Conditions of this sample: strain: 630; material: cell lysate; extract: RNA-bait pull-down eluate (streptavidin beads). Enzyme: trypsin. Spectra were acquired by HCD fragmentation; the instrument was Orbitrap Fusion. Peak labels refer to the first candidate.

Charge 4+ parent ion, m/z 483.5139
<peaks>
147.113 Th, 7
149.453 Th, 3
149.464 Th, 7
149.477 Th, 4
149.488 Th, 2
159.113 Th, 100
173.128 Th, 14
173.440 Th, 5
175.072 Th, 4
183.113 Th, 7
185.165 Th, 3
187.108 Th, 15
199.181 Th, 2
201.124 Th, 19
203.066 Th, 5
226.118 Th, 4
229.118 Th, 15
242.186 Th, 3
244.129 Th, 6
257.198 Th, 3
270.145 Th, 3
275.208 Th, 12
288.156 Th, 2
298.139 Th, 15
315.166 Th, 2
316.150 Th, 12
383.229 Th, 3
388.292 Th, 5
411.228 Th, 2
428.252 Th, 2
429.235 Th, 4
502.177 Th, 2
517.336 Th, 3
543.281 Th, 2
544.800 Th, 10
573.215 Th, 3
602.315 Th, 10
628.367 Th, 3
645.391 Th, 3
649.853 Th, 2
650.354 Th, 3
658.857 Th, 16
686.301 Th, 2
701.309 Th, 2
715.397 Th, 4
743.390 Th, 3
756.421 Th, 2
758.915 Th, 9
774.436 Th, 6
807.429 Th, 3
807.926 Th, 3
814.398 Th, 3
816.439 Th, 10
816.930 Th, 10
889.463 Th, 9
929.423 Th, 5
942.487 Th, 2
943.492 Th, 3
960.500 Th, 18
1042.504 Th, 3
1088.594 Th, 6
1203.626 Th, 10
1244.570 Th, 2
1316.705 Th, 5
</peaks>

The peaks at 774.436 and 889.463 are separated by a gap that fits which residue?
The gap comes to 115.027. The residue that fits is aspartate (D), residue mass 115.027.

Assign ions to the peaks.
ion	m/z
y1 +K	147.113
y2 +K	275.208
y3 +I	388.292
y4 +E	517.336
y5 +Q	645.391
y6 +E	774.436
y7 +D	889.463
y8 +A	960.500
y9 +K	1088.594
y9++	544.800
y10 +D	1203.626
y10++	602.315
y11 +L	1316.705
y11++	658.857
y12++ +I	715.397
y13++ +S	758.915
b2 +SV	187.108
y2-H2O	257.198
y5-NH3	628.367
y6-H2O	756.421
y8-H2O	942.487
y11-H2O++	649.853
y14-H2O++	807.429
a2	159.113
SI-CO internal	173.128
DS-CO internal	175.072
SI-H2O internal	183.113
SI internal	201.124
DS internal	203.066
ID internal	229.118
IK internal	242.186
DK internal	244.129
IDS-H2O internal	298.139
DKA internal	315.166
IDS internal	316.150
LDKA internal	428.252
IDSI internal	429.235
DEQE internal	502.177
y11-H2O++ M+1	650.354
y14-H2O++ M+1	807.926

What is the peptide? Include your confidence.
SVIDSILDKADEQEIKK
How sure: 99%

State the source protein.
Protein translocase subunit SecA 2 (secA2, Q183M9), residues 2 to 18.

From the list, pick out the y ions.
y1, y2, y3, y4, y5, y6, y7, y8, y9, y10, y11, y12 and y13.

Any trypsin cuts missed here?
2 in total, after K9 and K16.